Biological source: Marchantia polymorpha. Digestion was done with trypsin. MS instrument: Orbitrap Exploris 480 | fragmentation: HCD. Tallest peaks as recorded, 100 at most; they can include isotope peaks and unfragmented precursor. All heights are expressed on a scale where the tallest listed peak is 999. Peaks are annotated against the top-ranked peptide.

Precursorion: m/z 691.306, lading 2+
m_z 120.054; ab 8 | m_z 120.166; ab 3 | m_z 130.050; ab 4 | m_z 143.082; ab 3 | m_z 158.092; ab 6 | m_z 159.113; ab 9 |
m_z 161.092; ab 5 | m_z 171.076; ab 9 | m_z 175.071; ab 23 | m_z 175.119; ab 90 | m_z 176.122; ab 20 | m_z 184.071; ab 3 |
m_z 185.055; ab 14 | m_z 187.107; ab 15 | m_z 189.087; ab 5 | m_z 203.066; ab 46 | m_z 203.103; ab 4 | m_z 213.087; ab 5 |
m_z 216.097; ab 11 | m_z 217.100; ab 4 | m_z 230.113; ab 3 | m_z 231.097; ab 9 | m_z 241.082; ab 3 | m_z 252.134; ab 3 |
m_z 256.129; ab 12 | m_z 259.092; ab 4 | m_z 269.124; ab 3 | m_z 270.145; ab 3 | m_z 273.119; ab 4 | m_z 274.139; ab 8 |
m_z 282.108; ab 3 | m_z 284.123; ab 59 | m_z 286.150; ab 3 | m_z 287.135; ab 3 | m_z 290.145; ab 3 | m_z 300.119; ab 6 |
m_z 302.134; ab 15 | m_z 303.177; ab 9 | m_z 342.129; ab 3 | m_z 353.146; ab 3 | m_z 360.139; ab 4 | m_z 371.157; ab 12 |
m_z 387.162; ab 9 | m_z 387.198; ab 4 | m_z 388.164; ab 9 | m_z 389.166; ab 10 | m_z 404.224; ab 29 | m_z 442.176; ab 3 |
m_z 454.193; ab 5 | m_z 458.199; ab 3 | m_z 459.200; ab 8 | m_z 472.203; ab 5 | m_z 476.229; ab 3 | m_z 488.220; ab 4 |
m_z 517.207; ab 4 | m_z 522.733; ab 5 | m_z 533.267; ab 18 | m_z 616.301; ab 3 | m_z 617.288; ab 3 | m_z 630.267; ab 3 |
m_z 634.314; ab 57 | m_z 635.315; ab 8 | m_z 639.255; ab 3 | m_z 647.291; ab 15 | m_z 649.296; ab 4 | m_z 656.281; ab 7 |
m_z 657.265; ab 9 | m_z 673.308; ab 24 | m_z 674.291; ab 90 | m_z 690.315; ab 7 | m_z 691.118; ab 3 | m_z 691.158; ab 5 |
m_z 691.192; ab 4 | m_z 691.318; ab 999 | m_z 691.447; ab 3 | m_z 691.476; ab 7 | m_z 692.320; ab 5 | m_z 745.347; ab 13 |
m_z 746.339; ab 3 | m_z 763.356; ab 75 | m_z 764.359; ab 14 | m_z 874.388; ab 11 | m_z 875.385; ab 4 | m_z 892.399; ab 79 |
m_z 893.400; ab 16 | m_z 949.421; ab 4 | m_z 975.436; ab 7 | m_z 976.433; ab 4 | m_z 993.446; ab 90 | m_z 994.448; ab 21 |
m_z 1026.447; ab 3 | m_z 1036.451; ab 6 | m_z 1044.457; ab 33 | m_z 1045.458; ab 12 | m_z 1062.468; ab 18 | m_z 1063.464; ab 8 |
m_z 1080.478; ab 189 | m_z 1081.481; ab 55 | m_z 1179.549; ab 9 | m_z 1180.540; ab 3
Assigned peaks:
mz,ion
158.092,y1-NH3+
159.113,int. SV-CO
161.092,int. ST-CO
171.076,int. ST-H2O
175.071,a2+
175.119,y1+
176.122,y1+ isotope
185.055,b2-H2O+
187.107,int. SV
189.087,int. ST
203.066,b2+
203.103,int. TE-CO
213.087,int. TE-H2O
230.113,int. TQ
231.097,int. TE
241.082,int. EE-H2O
259.092,int. EE
274.139,a3+
284.123,b3-H2O+
286.150,y2-NH3+
302.134,b3+
303.177,y2+
342.129,int. TEE-H2O
360.139,int. TEE
371.157,b4-H2O+
387.198,y3-NH3+
389.166,b4+
404.224,y3+
472.203,b5-H2O+
488.220,y8-H2O++
533.267,y4+
616.301,y5-H2O+
617.288,y5-NH3+
634.314,y5+
635.315,y5+ isotope
745.347,y6-H2O+
763.356,y6+
764.359,y6+ isotope
874.388,y7-H2O+
875.385,y7-H2O+ isotope
892.399,y7+
893.400,y7+ isotope
975.436,y8-H2O+
976.433,y8-H2O+ isotope
993.446,y8+
994.448,y8+ isotope
1062.468,y9-H2O+
1063.464,y9-H2O+ isotope
1080.478,y9+
1081.481,y9+ isotope
1179.549,y10+
Matches: {"DSVSTEETETQR": "99%"}
Modifications: none; Elemental formula: C53H88N16O27; Intensity explained: 45%; Cleavages seen: 10 of 11; Protein: RanBP2-type domain-containing protein (AXG93_115s1750, A0A176W657); Species: Marchantia polymorpha; Observed mass: 1380.597 Da; Order not shown by the fragments: D1-S2